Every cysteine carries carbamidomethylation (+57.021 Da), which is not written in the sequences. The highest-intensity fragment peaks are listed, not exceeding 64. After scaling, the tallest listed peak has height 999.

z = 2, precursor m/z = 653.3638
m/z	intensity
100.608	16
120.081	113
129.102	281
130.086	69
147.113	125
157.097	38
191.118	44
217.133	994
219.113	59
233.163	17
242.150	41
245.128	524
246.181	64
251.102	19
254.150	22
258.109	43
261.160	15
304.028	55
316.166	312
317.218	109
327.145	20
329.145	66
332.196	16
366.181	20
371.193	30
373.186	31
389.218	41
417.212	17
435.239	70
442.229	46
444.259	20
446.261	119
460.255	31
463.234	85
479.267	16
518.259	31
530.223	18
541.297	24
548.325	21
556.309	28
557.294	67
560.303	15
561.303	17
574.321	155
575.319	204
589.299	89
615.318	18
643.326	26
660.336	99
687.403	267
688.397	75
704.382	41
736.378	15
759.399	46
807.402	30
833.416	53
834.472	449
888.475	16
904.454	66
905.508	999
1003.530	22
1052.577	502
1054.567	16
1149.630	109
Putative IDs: {"GVPFAFLQEAVK": "very strong, 99%"}
Chemical formula: C63H96N14O16
Monoisotopic mass: 1304.7129 Da
Cleavages seen: 10 of 11
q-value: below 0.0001
Protein: Fructose-1,6-bisphosphate aldolase, class II (fba, A0ABN0BAG8)
Organism: Helicobacter cinaedi
Measured neutral mass: 1304.713 Da
Stretches of unproven order: G1-V2
Labelled peaks: y8 (905.508), internal PF-CO (217.133), internal PF (245.128), y9 (1052.577), y7 (834.472), internal PFA (316.166), a2 (129.102), y6 (687.403), y10^2 (575.319), y5 (574.321), y1 (147.113), y4 (446.261), immonium F (120.081), y10 (1149.630), y3 (317.218), internal PFAF (463.234), y1-NH3 (130.086), y5-NH3 (557.294), internal QEA (329.145), y2 (246.181), internal FA (219.113), internal LQEA (442.229), internal FA-CO (191.118), internal QE (258.109), internal FLQ (389.218), internal LQ (242.150), b2 (157.097), internal AFLQ (460.255), internal FLQE (518.259), internal LQE (371.193), y5-H2O (556.309), b3 (254.150), internal FAF (366.181), internal FL-CO (233.163), internal AFL (332.196), internal FAFL (479.267), y8-NH3 (888.475), internal FL (261.160)

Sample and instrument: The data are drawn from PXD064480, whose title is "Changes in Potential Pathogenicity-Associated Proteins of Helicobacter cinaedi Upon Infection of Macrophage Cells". This one is from Helicobacter cinaedi CCUG 18818 = ATCC BAA-847. Experimental condition: strain: ATCC BAA-847. The peptides come from proteins digested with trypsin. Spectrometer: Q Exactive HF.